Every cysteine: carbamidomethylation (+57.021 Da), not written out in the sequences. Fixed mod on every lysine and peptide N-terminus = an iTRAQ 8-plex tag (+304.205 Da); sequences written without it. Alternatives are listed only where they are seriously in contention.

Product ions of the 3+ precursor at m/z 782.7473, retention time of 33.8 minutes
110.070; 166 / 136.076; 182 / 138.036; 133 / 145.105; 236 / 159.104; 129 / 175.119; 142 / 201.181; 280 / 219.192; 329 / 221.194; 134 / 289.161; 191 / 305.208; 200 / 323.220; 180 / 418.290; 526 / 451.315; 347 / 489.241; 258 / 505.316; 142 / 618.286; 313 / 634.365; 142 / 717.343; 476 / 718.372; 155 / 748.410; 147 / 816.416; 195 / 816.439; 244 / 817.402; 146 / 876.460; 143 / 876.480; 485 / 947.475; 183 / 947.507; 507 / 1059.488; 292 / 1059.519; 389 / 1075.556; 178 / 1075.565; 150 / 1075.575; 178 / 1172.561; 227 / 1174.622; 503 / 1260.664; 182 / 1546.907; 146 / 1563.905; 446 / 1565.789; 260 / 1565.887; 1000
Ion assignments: 175.12 [y1], 289.16 [y2], 489.24 [y4], 618.29 [y5], 717.34 [y6], 816.42 [y7], 1059.52 [y9], 418.29 [b1], 634.37 [b3], 748.41 [b4], 876.48 [b5], 947.51 [b6], 1075.57 [b7], 1174.62 [b8]
Top candidate: LSENQAQVLNEVVEAENR 99%
Modified residues: only the fixed ones | Formula: C91[13C]7H164N29[15N]O36 | Precursor mass error: +3.0 ppm

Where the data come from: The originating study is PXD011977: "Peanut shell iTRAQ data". The sample comes from Arachis hypogaea. Recorded for this sample: run type: fraction series; material: shell; extract: high-pH reversed-phase peptide fraction; itraq channels: mixed treatment conditions. Enzyme used for proteolysis: trypsin. Mass spectrometer: TripleTOF 5600.